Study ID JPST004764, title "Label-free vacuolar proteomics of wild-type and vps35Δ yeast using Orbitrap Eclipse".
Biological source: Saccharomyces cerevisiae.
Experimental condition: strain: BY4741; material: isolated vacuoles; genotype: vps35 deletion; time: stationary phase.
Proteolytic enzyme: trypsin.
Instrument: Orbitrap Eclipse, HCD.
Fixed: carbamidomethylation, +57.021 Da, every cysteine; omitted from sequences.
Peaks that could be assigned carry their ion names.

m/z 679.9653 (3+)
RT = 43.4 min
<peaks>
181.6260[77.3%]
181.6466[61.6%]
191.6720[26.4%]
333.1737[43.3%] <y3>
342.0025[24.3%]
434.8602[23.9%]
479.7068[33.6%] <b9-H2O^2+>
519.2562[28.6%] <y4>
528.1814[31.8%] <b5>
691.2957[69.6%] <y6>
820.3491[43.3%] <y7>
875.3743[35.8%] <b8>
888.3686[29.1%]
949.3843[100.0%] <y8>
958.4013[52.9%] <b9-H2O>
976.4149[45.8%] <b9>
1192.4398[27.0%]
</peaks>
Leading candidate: M[+15.9949]GADHYIATLEEGDWGEK
Est. probability: 90%
Chemical formula: C88H128N22O32S
Monoisotopic mass: 2036.8786 Da
Precursor mass error: -2.2 ppm
Intensity explained: 64%
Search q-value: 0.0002
Protein match: NADP-dependent alcohol dehydrogenase 6 (ADH6, Q04894)
Residues: 222-239
Species: Saccharomyces cerevisiae
Precursor neutral mass: 2036.874 Da